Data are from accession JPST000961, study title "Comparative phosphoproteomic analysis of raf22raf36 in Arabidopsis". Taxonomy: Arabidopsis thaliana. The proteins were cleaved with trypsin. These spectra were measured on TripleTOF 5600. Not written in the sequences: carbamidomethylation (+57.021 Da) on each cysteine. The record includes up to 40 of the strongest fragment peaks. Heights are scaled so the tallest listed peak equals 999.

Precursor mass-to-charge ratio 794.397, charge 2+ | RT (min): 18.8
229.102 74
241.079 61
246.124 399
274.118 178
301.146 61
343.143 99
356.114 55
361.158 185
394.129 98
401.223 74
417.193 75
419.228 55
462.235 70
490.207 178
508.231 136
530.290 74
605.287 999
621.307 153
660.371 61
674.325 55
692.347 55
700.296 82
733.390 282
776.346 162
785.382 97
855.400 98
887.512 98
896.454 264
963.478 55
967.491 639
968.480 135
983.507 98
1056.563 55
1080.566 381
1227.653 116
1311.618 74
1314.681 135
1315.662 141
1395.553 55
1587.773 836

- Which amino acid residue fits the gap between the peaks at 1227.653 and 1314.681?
  The gap is 87.028, which matches serine (S), residue mass 87.032.

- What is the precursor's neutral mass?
  Result 1586.779 Da; calc: (m/z − 1.00728) × 2.

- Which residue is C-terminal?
  Glycine (G)

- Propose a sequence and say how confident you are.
  CISFIAYKPPSFTG
Conf.: 99%

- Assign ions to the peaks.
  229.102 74 ?
241.079 61 ?
246.124 399 a2
274.118 178 b2
301.146 61 ?
343.143 99 b3-H2O
356.114 55 ?
361.158 185 b3
394.129 98 ?
401.223 74 ?
417.193 75 ?
419.228 55 internal SFIA
462.235 70 ?
490.207 178 b4-H2O
508.231 136 b4
530.290 74 ?
605.287 999 y6
621.307 153 b5
660.371 61 ?
674.325 55 b6-H2O
692.347 55 b6
700.296 82 ?
733.390 282 y7
776.346 162 ?
785.382 97 p-H2O^2+
855.400 98 b7
887.512 98 ?
896.454 264 y8
963.478 55 ?
967.491 639 y9
968.480 135 ?
983.507 98 b8
1056.563 55 ?
1080.566 381 b9
1227.653 116 y11
1311.618 74 ?
1314.681 135 y12
1315.662 141 ?
1395.553 55 ?
1587.773 836 ?